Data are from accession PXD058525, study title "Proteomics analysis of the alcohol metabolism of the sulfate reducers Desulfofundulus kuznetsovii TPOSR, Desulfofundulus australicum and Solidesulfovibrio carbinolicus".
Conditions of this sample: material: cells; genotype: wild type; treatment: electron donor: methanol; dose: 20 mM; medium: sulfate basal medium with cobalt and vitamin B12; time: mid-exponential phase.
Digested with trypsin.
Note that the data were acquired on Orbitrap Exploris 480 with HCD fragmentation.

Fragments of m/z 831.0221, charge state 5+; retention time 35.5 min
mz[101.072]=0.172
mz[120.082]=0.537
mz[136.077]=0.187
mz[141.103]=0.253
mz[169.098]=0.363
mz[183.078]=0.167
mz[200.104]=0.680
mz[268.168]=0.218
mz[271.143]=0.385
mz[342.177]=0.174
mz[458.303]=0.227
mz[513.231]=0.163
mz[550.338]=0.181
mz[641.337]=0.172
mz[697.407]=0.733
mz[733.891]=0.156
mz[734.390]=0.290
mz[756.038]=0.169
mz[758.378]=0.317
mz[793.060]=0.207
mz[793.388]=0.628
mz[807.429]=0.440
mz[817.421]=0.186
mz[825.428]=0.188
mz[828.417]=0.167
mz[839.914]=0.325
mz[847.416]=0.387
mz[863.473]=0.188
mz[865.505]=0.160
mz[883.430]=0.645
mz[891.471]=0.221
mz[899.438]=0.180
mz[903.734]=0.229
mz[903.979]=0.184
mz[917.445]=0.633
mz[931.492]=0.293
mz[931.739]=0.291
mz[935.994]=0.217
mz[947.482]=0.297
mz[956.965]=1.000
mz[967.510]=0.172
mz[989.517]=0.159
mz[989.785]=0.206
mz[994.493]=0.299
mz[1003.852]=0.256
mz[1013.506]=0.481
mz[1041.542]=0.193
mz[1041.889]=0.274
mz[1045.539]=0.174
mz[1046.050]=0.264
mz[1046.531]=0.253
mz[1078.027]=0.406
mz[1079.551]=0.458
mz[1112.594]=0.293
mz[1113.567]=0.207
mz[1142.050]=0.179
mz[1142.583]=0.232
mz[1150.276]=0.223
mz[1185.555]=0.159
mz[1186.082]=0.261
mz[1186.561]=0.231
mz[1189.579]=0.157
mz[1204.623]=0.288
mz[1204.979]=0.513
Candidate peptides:
1. APVFGSDATAPPKGAVFPASQELFSYAYGKEGEDHAPTLK | strong, 90%
Elemental formula: C190H280N46O59
Calculated monoisotopic mass: 4150.0324 Da
Mass error: +10.0 ppm
Explained intensity: 41%
Explained peaks: 458.303 y4+ | 641.337 y12++ | 758.378 y14++ | 839.914 y15++ | 883.430 y16++ | 956.965 y17++ | 1013.506 y18++ | 1078.027 y19++ | 1142.050 y20++ | 1046.531 y29+++ | 169.098 b2+ | 268.168 b3+ | 917.445 b10+ | 733.891 b16++ | 807.429 b17++ | 891.471 b19++ | 899.438 b10-H2O+ | 141.103 a2+ | 513.231 int(PASQE) | 550.338 int(PPKGAV) | 101.072 Imm-Q | 120.082 Imm-F | 136.077 Imm-Y